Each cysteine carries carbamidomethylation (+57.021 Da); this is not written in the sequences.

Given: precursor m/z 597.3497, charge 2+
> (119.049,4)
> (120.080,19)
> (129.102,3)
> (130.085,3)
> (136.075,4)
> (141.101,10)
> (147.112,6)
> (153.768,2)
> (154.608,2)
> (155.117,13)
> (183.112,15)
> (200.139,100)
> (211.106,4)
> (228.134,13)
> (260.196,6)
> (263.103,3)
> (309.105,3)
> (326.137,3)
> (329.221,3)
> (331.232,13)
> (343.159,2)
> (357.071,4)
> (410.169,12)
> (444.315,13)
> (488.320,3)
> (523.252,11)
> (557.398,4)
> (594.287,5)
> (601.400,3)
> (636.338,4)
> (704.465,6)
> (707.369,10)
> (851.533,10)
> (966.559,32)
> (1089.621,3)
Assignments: immonium F at 120.080, y1-18 at 129.102, y1-17 at 130.085, y1 at 147.112, a2 at 200.139, b2-17 at 211.106, b2 at 228.134, y2 at 260.196, int DF at 263.103, b3-17 at 326.137, y3 at 331.232, b3 at 343.159, int DFF at 410.169, y4 at 444.315, int IDFF at 523.252, y5 at 557.398, y6 at 704.465, y7 at 851.533, y8 at 966.559
Suggested sequence: NIDFFLLALK (99%)
PTMs: none | Monoisotopic mass: 1192.6856 Da | Mass error: -0.6 ppm | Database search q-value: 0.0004 | Protein's organism: Dictyostelium discoideum

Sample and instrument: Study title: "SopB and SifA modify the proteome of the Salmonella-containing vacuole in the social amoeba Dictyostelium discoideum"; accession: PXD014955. Species listed for the study: Dictyostelium discoideum and Salmonella enterica subsp. enterica serovar Typhimurium str. 14028S. Experimental condition: fraction: gel slice 3. Digestion protease: trypsin. Instrument and fragmentation method: Q Exactive, HCD.